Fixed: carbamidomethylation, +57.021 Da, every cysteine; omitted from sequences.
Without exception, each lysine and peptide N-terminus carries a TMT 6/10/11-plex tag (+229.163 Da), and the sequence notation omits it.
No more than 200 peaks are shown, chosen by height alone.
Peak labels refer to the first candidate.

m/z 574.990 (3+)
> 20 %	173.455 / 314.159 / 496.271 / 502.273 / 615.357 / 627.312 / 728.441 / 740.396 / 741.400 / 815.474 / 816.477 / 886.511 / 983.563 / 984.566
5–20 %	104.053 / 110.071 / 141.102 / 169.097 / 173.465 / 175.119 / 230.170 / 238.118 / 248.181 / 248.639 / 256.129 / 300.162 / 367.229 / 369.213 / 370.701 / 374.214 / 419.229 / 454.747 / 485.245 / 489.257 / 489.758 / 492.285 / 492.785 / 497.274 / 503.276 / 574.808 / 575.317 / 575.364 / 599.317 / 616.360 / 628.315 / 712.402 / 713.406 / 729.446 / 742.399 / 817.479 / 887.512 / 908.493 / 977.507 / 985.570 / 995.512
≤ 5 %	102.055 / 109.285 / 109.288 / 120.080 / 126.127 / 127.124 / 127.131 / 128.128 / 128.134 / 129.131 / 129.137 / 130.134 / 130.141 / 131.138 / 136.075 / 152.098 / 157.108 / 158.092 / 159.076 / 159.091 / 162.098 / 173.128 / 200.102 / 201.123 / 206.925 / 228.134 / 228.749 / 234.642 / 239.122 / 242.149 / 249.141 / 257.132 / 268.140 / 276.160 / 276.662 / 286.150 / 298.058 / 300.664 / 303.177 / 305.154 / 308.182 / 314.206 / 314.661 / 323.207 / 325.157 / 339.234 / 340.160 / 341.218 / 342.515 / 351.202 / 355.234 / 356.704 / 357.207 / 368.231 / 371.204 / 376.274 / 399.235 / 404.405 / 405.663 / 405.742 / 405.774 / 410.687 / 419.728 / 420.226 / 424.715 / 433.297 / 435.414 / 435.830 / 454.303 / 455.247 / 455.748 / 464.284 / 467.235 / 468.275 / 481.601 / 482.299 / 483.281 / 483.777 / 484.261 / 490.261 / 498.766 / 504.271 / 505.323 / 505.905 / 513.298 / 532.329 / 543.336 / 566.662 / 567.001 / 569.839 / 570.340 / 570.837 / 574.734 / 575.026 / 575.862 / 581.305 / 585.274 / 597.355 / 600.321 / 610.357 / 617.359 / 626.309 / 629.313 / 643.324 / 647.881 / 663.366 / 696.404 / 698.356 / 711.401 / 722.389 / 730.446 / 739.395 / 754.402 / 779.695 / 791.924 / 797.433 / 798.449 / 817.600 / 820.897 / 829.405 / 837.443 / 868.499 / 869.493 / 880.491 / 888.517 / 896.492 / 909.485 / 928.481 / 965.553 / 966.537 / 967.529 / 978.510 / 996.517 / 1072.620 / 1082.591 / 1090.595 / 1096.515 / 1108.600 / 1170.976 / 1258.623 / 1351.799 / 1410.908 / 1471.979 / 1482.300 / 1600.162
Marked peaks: 175.119 (y1 +R); 303.177 (y2 +Q); 374.214 (y3 +A); 502.273 (y4 +Q); 615.357 (y5 +I); 308.182 (y5++); 728.441 (y6 +L); 815.474 (y7 +S); 886.511 (y8 +A); 983.563 (y9 +P); 492.285 (y9++); 367.229 (b1 +H); 496.271 (b2 +E); 248.639 (b2++); 627.312 (b3 +M); 314.159 (b3++); 740.396 (b4 +L); 370.701 (b4++); 837.443 (b5 +P); 419.229 (b5++); 908.493 (b6 +A); 454.747 (b6++); 995.512 (b7 +S); 1108.600 (b8 +L); 157.108 (y1-H2O); 158.092 (y1-NH3); 286.150 (y2-NH3); 484.261 (y4-H2O); 485.245 (y4-NH3); 798.449 (y7-NH3); 399.235 (y7-H2O++); 868.499 (y8-H2O); 965.553 (y9-H2O); 966.537 (y9-NH3); 483.281 (y9-H2O++); 305.154 (b3-H2O++); 722.389 (b4-H2O); 977.507 (b7-H2O); 489.257 (b7-H2O++); 1090.595 (b8-H2O); 339.234 (a1); 468.275 (a2); 599.317 (a3); 712.402 (a4); 880.491 (a6); 967.529 (a7); 141.102 (internal-PA-CO); 159.076 (internal-AS); 169.097 (internal-PA); 173.128 (internal-SL-CO); 200.102 (internal-QA); 201.123 (internal-SL); 238.118 (internal-PAS-H2O); 242.149 (internal-IQ); 256.129 (internal-PAS); 314.206 (internal-SLI); 355.234 (internal-LIQ); 369.213 (internal-LPAS); 482.299 (internal-PASLI); 610.357 (internal-PASLIQ); 102.055 (imm. E); 104.053 (imm. M); 110.071 (imm. H); 230.170 (intact tag); 126.127 (reporter ion); 127.124 (reporter ion); 127.131 (reporter ion); 128.128 (reporter ion); 128.134 (reporter ion); 129.131 (reporter ion); 129.137 (reporter ion); 130.134 (reporter ion); 130.141 (reporter ion); 131.138 (reporter ion); 239.122 (internal-PAS-H2O isotope); 249.141 (b2++ isotope); 257.132 (internal-PAS isotope); 314.661 (b3++ isotope); 368.231 (b1 isotope); 371.204 (b4++ isotope); 419.728 (b5++ isotope); 420.226 (b5++ 2nd isotope); 455.247 (b6++ isotope); 455.748 (b6++ 2nd isotope); 489.758 (b7-H2O++ isotope); 490.261 (b7-H2O++ 2nd isotope); 492.785 (y9++ isotope); 497.274 (b2 isotope); 503.276 (y4 isotope); 600.321 (a3 isotope); 616.360 (y5 isotope); 617.359 (y5 2nd isotope); 628.315 (b3 isotope); 629.313 (b3 2nd isotope); 713.406 (a4 isotope); 729.446 (y6 isotope); 730.446 (y6 2nd isotope); 741.400 (b4 isotope); 742.399 (b4 2nd isotope); 816.477 (y7 isotope); 817.479 (y7 2nd isotope); 887.512 (y8 isotope); 888.517 (y8 2nd isotope); 978.510 (b7-H2O isotope); 984.566 (y9 isotope); 985.570 (y9 2nd isotope); 996.517 (b7 isotope)
Best hit: HEMLPASLIQAQR
How sure: 0.99
Alternatives: -
Modified residues: only the fixed ones | Share of listed intensity explained: 84% | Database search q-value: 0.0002 | Source protein: 6-phosphogluconate dehydrogenase, decarboxylating (PGD, P52209) | Location: 435-447 | Precursor neutral mass: 1721.948 Da

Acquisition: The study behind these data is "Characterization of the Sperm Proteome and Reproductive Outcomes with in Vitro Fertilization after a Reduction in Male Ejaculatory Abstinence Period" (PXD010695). Sample: Homo sapiens. The sample: material: sperm from semen; clinical group: normal. enzyme=trypsin. Mass spectrometer Orbitrap Fusion, fragmentation HCD.